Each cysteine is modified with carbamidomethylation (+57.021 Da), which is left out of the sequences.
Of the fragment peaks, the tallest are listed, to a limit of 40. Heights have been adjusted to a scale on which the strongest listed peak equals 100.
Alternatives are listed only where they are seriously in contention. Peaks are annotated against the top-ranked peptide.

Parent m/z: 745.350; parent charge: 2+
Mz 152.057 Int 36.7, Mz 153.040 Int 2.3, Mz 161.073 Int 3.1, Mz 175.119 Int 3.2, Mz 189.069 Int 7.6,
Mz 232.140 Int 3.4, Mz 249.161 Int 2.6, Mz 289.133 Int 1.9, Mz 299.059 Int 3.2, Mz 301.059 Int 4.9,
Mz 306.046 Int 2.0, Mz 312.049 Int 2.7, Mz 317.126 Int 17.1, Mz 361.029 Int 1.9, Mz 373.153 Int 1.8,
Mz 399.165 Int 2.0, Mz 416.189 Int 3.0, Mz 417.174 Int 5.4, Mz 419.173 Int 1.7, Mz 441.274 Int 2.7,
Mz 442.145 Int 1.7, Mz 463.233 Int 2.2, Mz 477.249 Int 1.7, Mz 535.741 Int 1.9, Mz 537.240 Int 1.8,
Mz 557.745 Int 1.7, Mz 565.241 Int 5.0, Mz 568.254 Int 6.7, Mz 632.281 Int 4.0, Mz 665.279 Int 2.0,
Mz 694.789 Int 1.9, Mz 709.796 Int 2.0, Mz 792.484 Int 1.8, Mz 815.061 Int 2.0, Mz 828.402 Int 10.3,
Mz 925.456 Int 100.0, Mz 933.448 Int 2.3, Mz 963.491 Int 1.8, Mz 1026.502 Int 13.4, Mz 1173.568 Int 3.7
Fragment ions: 632.28 (y5), 828.40 (y7), 925.46 (y8), 463.23 (y8++), 1026.50 (y9), 1173.57 (y10), 189.07 (b2), 317.13 (b3), 565.24 (b5), 161.07 (a2), 289.13 (a3), 568.25 (internal PPVNC)
Candidate sequences:
1) GMQFTPPVNCPNK - 0.99
Modifications: only the fixed ones; Molecular formula: C64H100N18O19S2; Share of listed intensity explained: 63%; From protein: DNA replication licensing factor MCM7 (mcm-7, O16297); Location: 210-222; Organism: Caenorhabditis elegans; Measured neutral mass: 1488.685 Da; Residues whose order the peaks leave open: G1-M2, P7-V8, N9-K13

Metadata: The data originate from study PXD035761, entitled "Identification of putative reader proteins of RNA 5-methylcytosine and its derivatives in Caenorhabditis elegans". Organism of origin: Caenorhabditis elegans. Conditions of this sample: material: whole worm lysate, RNA bait pulldown; time: gravid adult; medium: NGM plates with E. coli HB101. Proteins were subjected to digestion with trypsin. Data acquired on Q Exactive. The software merged each recognised isotope cluster into one peak at charge 1.